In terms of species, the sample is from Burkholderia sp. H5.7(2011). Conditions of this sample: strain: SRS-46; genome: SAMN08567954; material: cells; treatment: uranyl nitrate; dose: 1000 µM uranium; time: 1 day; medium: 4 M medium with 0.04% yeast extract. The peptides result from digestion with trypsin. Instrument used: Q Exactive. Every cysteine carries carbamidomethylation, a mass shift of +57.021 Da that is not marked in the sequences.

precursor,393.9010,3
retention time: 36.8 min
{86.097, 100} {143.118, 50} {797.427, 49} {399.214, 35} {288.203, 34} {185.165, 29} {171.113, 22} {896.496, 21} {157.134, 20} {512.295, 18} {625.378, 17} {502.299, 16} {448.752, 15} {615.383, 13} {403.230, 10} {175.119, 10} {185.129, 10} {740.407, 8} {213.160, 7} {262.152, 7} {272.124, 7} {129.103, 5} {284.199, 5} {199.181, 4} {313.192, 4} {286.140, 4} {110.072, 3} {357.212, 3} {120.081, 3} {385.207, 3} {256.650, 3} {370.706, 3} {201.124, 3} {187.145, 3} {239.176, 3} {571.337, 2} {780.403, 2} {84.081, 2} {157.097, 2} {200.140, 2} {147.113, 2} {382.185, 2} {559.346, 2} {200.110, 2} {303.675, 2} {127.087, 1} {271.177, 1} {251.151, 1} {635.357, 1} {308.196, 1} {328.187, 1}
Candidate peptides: {"VAIVGDILHSR": 0.99}
Mods: none; Elemental formula: C52H90N16O15; Calculated mass: 1178.6772 Da; Explained intensity: 81%; Bonds covered: 9 of 10; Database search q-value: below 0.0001; Measured neutral mass: 1178.681 Da; Stretches of unproven order: V1-A2
Marked peaks: y1 = 175.119 | y2 = 262.152 | y3 = 399.214 | y3 2+ = 200.110 | y4 = 512.295 | y4 2+ = 256.650 | y5 = 625.378 | y5 2+ = 313.192 | y6 = 740.407 | y6 2+ = 370.706 | y7 = 797.427 | y8 = 896.496 | y8 2+ = 448.752 | b2 = 171.113 | b3 = 284.199 | y3-NH3 = 382.185 | y7-NH3 = 780.403 | a2 = 143.118 | int VG-CO = 129.103 | int VG = 157.097 | int AI-CO = 157.134 | int AI = 185.129 | int IV-CO = 185.165 | int IV = 213.160 | int LH = 251.151 | int VGD = 272.124 | int GDI = 286.140 | int IVGD = 385.207 | imm(L/I) = 86.097 | imm(H) = 110.072